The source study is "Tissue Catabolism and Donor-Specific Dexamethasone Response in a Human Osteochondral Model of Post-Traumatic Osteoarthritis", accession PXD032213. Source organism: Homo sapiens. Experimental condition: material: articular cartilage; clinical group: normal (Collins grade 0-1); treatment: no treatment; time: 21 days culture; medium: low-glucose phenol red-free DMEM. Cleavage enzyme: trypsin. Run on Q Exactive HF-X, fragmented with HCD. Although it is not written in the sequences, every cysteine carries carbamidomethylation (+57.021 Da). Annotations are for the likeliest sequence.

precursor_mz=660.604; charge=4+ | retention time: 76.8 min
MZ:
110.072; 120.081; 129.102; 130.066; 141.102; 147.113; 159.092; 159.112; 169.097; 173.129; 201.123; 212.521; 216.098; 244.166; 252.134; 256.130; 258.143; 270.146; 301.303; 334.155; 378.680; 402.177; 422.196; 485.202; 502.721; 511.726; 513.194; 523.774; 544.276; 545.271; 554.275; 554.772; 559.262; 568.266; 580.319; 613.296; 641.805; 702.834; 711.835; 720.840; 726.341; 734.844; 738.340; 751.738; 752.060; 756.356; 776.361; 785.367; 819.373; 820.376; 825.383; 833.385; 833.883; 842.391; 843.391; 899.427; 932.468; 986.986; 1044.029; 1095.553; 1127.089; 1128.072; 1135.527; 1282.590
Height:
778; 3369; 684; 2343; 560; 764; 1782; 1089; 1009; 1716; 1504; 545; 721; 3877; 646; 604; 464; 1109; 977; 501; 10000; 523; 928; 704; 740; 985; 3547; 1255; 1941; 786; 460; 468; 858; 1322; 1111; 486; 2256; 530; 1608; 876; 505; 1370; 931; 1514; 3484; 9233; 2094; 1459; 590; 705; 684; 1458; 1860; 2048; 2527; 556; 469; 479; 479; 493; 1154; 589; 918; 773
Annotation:
110.07  imm(H)
129.10  y1-H2O
130.07  y2-NH3++
147.11  y1
173.13  a2
201.12  b2
258.14  y2-H2O
270.15  b3-H2O
751.74  y19+++
819.37  y7
932.47  y8
1127.09  y19++
Sequences that fit:
1. ISSVPAINNRLEHLYLNN(deam)NSIEK, 0.30
2. ISSVPAINNRLEHLYLN(deam)NNSIEK, 0.30
3. ISSVPAINNRLEHLYLNNN(deam)SIEK, 0.25
Same sequence; the site is what is uncertain.
From protein: Prolargin (PRELP, P51888) | Protein positions: 303-325 | Taxon: Homo sapiens | Observed mass: 2638.387 Da